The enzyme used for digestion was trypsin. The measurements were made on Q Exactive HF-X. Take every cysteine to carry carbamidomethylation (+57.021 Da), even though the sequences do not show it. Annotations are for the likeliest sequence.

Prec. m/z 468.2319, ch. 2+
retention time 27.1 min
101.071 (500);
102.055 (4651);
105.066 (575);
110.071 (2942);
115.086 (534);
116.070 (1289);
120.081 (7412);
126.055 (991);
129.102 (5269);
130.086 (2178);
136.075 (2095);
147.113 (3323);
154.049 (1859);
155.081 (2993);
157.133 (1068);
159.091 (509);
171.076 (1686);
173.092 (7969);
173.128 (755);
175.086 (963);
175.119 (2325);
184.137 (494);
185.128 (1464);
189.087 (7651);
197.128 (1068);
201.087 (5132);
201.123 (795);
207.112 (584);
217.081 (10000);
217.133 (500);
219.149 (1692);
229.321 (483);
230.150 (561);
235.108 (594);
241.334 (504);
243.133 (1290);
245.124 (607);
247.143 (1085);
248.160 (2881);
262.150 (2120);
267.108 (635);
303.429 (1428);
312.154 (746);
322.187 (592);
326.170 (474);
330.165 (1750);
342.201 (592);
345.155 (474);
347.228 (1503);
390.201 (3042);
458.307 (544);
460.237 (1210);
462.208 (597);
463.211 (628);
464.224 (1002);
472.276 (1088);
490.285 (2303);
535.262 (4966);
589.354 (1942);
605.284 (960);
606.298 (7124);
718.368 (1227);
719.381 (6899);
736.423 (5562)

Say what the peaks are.
175.119: y1 +R
262.150: y2 +S
464.224: y3 +W[Oxidation]
535.262: y4 +A
606.298: y5 +A
719.381: y6 +L
217.081: b2 +SE
330.165: b3 +L
245.124: y2-NH3
312.154: b3-H2O
189.087: a2
345.155: AAW[Oxidation] internal
102.055: immonium E
159.091: immonium W

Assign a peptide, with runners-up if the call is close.
SELAAW[Oxidation]SR, very likely, 90%

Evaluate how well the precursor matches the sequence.
With a calculated m/z of 468.2327, the error comes to -1.7 ppm.

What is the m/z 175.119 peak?
Identity of m/z 175.119: y1 - the last residue (R), charge 1+.

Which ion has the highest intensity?
The signal at m/z 217.081 corresponds to b2, namely the first 2 residues (SE), charge 1+.